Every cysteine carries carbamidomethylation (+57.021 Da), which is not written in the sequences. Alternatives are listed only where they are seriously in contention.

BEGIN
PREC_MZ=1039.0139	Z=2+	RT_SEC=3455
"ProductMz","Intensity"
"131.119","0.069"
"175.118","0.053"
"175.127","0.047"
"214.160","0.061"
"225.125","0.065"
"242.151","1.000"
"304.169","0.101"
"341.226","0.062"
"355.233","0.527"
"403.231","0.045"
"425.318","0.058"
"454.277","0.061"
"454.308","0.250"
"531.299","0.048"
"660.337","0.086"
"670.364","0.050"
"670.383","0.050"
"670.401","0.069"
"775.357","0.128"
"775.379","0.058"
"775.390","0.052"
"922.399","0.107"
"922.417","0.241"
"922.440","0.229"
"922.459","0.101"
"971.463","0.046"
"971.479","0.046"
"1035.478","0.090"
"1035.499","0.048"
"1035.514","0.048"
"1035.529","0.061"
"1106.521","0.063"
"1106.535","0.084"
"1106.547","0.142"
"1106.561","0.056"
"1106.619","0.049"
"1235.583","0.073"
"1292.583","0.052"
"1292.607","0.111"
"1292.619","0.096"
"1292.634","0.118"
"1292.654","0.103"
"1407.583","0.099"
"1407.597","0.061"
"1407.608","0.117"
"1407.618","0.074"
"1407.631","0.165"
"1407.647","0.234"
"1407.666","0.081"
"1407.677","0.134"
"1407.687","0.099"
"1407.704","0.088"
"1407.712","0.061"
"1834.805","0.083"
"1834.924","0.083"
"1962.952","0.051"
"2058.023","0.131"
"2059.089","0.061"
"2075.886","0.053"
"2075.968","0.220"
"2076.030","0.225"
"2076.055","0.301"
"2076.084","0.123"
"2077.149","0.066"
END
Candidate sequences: {"IQIVSEN[Deamidated]GEAIFDEQVER": "98%"}
Mods: deamidation on N7
Molecular formula: C89H141N23O34
Measured neutral mass: 2076.013 Da
Residues the ladder does not order: I1-Q2, S5-E6, V16-E17
Peak annotations: 175.118 is y1 | 225.125 is b2-NH3 | 242.151 is b2 | 355.233 is b3 | 403.231 is y3 | 454.308 is b4 | 531.299 is y4 | 660.337 is y5 | 670.383 is b6 | 775.357 is y6 | 922.417 is y7 | 971.463 is b9 | 1035.514 is y8 | 1106.547 is y9 | 1235.583 is y10 | 1292.607 is y11 | 1407.631 is y12

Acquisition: In terms of species, the sample is from Gossypium hirsutum. Sample details: material: cottonseed meal protein isolate; treatment: gossypol removal (phosphoric acid in ethanol). Proteolysis was carried out with trypsin. Mass spectrometer: TripleTOF 6600.